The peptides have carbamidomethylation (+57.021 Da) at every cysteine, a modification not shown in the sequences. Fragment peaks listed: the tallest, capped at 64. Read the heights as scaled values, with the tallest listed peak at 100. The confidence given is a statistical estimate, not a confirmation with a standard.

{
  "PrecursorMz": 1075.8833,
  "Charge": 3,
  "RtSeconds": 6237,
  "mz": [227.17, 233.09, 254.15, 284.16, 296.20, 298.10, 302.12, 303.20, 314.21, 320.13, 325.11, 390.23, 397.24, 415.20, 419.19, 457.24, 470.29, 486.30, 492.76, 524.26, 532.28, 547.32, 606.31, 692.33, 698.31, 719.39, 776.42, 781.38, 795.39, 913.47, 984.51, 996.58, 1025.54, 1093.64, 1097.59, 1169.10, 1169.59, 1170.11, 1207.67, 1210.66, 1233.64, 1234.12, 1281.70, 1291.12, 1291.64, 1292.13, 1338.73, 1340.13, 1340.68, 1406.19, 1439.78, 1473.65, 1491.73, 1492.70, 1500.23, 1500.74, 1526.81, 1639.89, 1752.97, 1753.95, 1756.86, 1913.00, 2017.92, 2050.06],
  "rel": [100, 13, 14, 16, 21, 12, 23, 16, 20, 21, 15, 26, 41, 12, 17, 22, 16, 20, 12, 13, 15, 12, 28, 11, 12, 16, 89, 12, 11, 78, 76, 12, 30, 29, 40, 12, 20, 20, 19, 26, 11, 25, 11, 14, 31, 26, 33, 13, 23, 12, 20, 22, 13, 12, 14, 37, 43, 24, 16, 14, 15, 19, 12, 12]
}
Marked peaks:
- y3 +VGK, 303.20
- y4 +S, 390.23
- y6 +SE, 606.31
- y7 +L, 719.39
- y8 +G, 776.42
- y9 +H, 913.47
- y9++, 457.24
- y10 +A, 984.51
- y10++, 492.76
- y11 +I, 1097.59
- y12 +L, 1210.66
- y13 +A, 1281.70
- y14 +G, 1338.73
- y15 +T, 1439.78
- y16 +S, 1526.81
- y17 +I, 1639.89
- y18 +I, 1752.97
- y19 +C, 1913.00
- y20 +H, 2050.06
- y20++, 1025.54
- y23++ +GMV, 1169.10
- y25++ +DE, 1291.12
- y26++ +V, 1340.68
- y27++ +M, 1406.19
- y29++ +ST, 1500.23
- b2 +II, 227.17
- b3 +S, 314.21
- b13, 1473.65
- y29-NH3++, 1491.73
- b3-H2O, 296.20
- b4-H2O, 397.24
- int TM, 233.09
- int HC, 298.10
- int STM-H2O, 302.12
- int STM, 320.13
- int STMV, 419.19
- int HCII, 524.26
- y23++ iso1, 1169.59
- y29++ iso1, 1500.74
Best match: IISTMVDEGMVHCIISTGALIAHGLSESVGK
Confidence: 0.90
Formula: C138H233N37O45S3
Calculated mass: 3224.6243 Da
Precursor error: +1.2 ppm
Explained intensity: 73%
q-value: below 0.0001
Protein: Putative Deoxyhypusine synthase (NITMOv2_4302, A0A0K2GII3)
Protein positions: 79-109
Protein's organism: Nitrospira moscoviensis
Precursor neutral mass: 3224.628 Da
Residues the ladder does not order: D7-E8, G9-V11, S26-E27, V29-K31

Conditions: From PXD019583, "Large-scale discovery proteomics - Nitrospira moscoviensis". The sample is from Nitrospira moscoviensis. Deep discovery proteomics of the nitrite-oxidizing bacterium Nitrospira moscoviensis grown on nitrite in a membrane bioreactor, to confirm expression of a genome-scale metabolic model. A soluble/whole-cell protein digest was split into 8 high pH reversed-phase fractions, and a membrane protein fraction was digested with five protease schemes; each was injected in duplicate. Experimental condition: run type: fraction series; strain: M-1; genome: NZ_CP011801.1; material: cells; medium: NOB mineral salts medium with nitrite; setting: membrane bioreactor, steady state; extract: soluble protein fraction, high pH reversed-phase fractionated; fraction: high pH fraction 8. Proteins were digested with trypsin. Recorded on Q Exactive.